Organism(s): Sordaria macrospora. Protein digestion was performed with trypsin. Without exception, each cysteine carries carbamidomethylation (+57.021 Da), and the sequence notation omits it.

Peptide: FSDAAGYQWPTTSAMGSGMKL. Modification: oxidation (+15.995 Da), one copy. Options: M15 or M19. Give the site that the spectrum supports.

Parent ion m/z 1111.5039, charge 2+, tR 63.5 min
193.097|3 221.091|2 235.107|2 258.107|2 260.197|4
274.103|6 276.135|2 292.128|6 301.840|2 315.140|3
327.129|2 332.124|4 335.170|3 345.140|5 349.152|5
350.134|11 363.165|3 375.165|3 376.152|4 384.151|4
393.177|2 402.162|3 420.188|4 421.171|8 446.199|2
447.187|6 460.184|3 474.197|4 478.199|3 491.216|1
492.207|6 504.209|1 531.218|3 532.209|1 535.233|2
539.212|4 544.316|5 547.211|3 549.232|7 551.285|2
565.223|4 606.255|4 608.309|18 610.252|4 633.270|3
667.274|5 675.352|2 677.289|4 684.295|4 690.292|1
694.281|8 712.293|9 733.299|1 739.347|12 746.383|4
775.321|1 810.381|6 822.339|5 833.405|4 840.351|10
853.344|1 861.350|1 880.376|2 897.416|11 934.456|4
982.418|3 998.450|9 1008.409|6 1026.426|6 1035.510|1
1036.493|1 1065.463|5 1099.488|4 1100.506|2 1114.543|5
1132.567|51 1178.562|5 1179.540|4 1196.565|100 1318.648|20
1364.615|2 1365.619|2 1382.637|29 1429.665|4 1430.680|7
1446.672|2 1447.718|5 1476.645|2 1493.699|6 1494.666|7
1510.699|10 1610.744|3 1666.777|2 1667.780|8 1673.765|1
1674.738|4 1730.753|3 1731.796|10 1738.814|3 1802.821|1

The signal assigned to y5+ at 551.285 and y6+ at 608.309 is compatible with M19 and not with M15. The modification lies on M19, hence FSDAAGYQWPTTSAMGSGM[+15.9949]KL.

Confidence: 99%
Fragment assignments:
y2+	260.20
y5+	551.29
y6+	608.31
y7+	739.35
y8+	810.38
y9+	897.42
y12+	1196.57
y13+	1382.64
y14+	1510.70
y15+	1673.77
b2+	235.11
b3+	350.13
b4+	421.17
b5+	492.21
b6+	549.23
b7+	712.29
b8+	840.35
b9+	1026.43
y7-CH4SO+	675.35
y8-CH4SO+	746.38
y11-CH4SO+	1035.51
y12-CH4SO+	1132.57
y12-H2O+	1178.56
y12-NH3+	1179.54
y13-CH4SO+	1318.65
y13-NH3+	1365.62
y16-CH4SO+	1666.78
b3-H2O+	332.12
b5-H2O+	474.20
b6-H2O+	531.22
b7-H2O+	694.28
b8-H2O+	822.34
a4+	393.18
a7+	684.30
int(GY-CO)	193.10
int(GY)	221.09
int(DAA)	258.11
int(SDA)	274.10
int(M[+15.9949]K)	276.14
int(YQ)	292.13
int(SDAA)	345.14
int(GYQ)	349.15
int(AAGY)	363.17
int(AGYQ)	420.19
int(GYQW)	535.23